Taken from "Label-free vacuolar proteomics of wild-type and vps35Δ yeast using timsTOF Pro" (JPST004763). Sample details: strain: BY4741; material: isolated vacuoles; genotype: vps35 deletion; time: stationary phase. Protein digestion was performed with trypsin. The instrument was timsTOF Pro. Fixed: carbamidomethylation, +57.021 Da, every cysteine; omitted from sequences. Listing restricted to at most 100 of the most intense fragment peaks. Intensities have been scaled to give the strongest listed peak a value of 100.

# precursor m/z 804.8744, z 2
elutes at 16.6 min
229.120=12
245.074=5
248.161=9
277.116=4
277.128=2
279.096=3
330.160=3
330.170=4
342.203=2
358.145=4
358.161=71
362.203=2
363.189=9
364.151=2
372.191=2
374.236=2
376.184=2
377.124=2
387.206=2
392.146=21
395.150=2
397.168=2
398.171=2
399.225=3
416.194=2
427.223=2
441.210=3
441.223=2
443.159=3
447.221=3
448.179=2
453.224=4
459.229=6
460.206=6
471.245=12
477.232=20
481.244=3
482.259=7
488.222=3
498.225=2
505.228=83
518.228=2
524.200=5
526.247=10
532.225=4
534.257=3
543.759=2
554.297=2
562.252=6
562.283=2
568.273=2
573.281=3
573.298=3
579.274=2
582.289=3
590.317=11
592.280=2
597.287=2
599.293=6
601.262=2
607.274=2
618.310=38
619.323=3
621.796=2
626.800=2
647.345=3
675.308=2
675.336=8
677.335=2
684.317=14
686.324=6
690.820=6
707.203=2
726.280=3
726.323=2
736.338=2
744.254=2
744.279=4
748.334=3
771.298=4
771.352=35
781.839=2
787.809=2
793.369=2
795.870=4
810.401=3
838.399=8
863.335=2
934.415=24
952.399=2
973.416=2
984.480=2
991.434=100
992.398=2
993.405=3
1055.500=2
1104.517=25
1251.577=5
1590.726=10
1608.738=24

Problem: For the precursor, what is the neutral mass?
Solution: The value is 1607.734 Da, the product of (m/z − 1.00728) and 2.

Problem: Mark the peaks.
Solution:
| m/z | ion |
|---|---|
| 248.161 | y2 +TK |
| 363.189 | y3 +D |
| 526.247 | y4 +Y |
| 597.287 | y5 +A |
| 684.317 | y6 +S |
| 771.352 | y7 +S |
| 934.415 | y8 +Y |
| 991.434 | y9 +G |
| 1104.517 | y10 +I |
| 1251.577 | y11 +F |
| 690.820 | y12(2+) +E |
| 748.334 | y13(2+) +D |
| 229.120 | b2 +LD |
| 358.161 | b3 +E |
| 505.228 | b4 +F |
| 618.310 | b5 +I |
| 675.336 | b6 +G |
| 838.399 | b7 +Y |
| 579.274 | y5-H2O |
| 973.416 | y9-H2O |
| 543.759 | y10-H2O(2+) |
| 330.170 | a3 |
| 477.232 | a4 |
| 590.317 | a5 |
| 647.345 | a6 |
| 810.401 | a7 |
| 795.870 | prec-H2O(2+) |
| 1608.738 | prec |
| 277.116 | EF internal |
| 279.096 | YD internal |
| 392.146 | DEF internal |
| 447.221 | EFIG internal |
| 481.244 | FIGY internal |

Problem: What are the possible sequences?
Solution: LDEFIGYSSAYDTK
Confidence: secure, 99%